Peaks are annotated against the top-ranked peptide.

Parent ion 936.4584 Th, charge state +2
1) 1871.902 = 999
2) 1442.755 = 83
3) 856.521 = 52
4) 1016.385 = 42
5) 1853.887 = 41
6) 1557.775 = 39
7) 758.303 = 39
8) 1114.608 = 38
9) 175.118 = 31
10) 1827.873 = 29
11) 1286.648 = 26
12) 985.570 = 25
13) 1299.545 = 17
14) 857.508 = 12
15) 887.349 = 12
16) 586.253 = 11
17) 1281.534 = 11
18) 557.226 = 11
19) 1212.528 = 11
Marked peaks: 175.12 y1, 557.23 b11^2, 856.52 y8, 1016.39 b10, 1212.53 b12, 1281.53 b13-H2O, 1299.55 b13, 1871.90 parent
ID: AGEEERGDGDPVSVVTVR
Estimated confidence: 0.90
Modified residues: none
Molecular formula: C76H126N24O31
Theoretical neutral mass: 1870.9021 Da
Mass error: +0.1 ppm
Explained intensity: 77%
Bonds covered: 5 of 17
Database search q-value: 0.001
Precursor neutral mass: 1870.902 Da

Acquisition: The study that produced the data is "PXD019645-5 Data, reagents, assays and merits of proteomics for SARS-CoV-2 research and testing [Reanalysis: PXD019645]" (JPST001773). Protein digestion was performed with trypsin. The spectra were recorded on Orbitrap Fusion Lumos.